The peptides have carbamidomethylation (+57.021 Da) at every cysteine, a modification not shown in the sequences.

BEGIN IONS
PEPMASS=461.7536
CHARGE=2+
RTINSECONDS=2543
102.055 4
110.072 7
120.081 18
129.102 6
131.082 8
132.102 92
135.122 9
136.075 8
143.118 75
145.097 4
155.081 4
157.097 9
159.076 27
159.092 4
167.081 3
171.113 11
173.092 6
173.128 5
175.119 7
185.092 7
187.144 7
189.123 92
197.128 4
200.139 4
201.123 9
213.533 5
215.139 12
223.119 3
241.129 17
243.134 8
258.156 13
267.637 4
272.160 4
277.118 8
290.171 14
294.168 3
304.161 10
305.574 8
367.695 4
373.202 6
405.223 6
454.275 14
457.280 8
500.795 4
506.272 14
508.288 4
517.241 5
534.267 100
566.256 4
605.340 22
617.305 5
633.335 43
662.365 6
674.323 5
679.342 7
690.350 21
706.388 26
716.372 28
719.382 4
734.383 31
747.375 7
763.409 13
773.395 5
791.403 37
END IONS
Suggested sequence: TRFEVTGL
Match confidence: 0.99
Elemental formula: C41H67N11O13
Calculated monoisotopic mass: 921.4920 Da
Error: +0.7 ppm
Intensity explained: 68%
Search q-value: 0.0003
From protein: Titin (Ttn, A2ASS6)
Protein positions: 21436-21443
Taxon: Mus musculus
Order not shown by the fragments: T1-R2
Interpreted peaks: 102.055 = immonium E, 120.081 = immonium F, 131.082 = int. TG-CO, 132.102 = y(1)+, 159.076 = int. TG, 171.113 = y(2)-H2O+, 173.128 = int. VT-CO, 189.123 = y(2)+, 201.123 = int. VT, 241.129 = b(2)-NH3+, 258.156 = b(2)+, 267.637 = b(4)++, 272.160 = y(3)-H2O+, 277.118 = int. FE, 290.171 = y(3)+, 367.695 = b(6)++, 405.223 = b(3)+, 506.272 = a(4)+, 517.241 = b(4)-NH3+, 534.267 = b(4)+, 605.340 = a(5)+, 633.335 = b(5)+, 706.388 = a(6)+, 716.372 = b(6)-H2O+, 734.383 = b(6)+, 763.409 = a(7)+, 773.395 = b(7)-H2O+, 791.403 = b(7)+

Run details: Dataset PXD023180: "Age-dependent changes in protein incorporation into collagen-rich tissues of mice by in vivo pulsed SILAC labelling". The sample is from Mus musculus. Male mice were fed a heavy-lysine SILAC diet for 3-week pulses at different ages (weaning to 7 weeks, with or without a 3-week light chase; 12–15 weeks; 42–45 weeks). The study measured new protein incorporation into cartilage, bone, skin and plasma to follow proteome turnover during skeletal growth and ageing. Experimental condition: treatment: pulsed SILAC heavy lysine diet. Cleavage enzyme: trypsin. Precursor fragmentation: HCD.